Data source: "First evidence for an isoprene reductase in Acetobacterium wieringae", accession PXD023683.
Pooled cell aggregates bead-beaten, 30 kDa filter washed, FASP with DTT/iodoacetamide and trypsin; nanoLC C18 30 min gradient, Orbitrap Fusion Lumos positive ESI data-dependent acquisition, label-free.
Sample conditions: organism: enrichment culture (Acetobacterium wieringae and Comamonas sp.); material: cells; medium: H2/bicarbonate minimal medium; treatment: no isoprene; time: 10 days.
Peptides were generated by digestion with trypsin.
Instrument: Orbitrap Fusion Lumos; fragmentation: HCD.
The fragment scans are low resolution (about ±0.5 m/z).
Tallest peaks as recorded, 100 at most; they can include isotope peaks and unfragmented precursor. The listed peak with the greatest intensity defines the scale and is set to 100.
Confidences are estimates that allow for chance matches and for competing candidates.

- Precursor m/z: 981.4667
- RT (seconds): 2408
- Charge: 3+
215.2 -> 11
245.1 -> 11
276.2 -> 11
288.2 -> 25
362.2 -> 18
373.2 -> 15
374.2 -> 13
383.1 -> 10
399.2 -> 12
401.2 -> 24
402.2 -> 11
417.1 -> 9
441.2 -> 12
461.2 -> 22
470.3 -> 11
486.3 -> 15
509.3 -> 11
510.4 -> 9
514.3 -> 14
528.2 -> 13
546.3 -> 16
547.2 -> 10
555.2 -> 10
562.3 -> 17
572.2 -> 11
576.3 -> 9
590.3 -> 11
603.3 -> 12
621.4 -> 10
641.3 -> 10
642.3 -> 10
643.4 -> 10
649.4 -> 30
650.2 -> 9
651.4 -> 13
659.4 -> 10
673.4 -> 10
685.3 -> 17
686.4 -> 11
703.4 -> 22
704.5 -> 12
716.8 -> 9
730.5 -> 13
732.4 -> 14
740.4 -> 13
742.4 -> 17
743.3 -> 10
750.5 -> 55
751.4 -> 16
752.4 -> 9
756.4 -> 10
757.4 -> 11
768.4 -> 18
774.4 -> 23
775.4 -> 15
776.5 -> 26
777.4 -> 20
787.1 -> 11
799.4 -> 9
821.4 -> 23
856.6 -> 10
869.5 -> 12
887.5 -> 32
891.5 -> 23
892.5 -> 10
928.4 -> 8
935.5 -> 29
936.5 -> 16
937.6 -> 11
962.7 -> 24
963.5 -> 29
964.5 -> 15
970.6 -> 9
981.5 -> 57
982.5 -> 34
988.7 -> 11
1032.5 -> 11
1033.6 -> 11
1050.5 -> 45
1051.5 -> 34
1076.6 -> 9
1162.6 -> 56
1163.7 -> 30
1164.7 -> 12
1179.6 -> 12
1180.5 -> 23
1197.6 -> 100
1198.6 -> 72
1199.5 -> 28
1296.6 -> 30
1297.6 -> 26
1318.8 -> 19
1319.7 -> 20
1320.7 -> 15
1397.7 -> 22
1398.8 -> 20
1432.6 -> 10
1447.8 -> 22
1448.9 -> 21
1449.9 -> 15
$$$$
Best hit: TSGQTDIAITAEDELTVFDNATSTGQTR - confident, 99%
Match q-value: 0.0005 | Observed mass: 2941.378 Da | Residues whose order the peaks leave open: T1-D6, T10-E14, T24-Q26, T27-R28
Peak annotations: y2 276.2, y5 562.3, b6 590.3, y6 649.4, y6 13C 650.2, b7 703.4, b7 13C 704.5, b14²⁺ 716.8, y7-H2O 732.4, y7 750.5, y7 13C 751.4, b8-NH3 757.4, b8 774.4, y8 821.4, b9 887.5, y9 935.5, y9 13C 936.5, y10-H2O 1032.5, y10 1050.5, y10 13C 1051.5, y11-H2O 1179.6, y11-NH3 1180.5, y11 1197.6, y11 13C 1198.6, y12 1296.6, y12 13C 1297.6, y13 1397.7, y13 13C 1398.8, b14 1432.6